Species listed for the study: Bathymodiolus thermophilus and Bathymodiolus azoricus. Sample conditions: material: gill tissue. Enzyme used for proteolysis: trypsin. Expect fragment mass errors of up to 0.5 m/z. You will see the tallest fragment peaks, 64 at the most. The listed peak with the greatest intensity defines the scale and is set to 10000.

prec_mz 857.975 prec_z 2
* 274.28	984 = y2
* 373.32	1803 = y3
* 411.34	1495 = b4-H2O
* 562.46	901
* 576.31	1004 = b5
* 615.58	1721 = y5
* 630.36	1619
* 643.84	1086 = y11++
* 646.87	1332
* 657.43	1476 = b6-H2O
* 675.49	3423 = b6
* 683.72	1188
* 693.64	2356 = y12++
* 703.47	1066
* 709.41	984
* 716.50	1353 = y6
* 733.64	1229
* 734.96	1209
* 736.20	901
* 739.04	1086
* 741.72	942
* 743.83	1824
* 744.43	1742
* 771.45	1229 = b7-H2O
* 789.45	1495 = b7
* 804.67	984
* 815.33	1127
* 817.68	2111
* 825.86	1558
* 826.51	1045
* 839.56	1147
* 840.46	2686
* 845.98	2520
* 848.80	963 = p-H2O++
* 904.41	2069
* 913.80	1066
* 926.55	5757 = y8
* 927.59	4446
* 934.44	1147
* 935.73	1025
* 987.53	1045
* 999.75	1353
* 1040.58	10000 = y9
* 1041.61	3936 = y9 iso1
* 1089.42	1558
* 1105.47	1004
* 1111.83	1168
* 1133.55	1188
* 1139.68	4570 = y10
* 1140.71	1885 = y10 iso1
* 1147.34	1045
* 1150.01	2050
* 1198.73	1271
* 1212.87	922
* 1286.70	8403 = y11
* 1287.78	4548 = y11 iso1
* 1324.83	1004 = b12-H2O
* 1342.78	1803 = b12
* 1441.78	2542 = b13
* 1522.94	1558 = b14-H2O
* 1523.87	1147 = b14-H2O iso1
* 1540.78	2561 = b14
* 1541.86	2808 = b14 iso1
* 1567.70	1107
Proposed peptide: DITVM[Oxidation]VNPLTEIVVR
Est. probability: 99%
Other candidates: none
PTMs: oxidation on M5
Precursor neutral mass: 1713.935 Da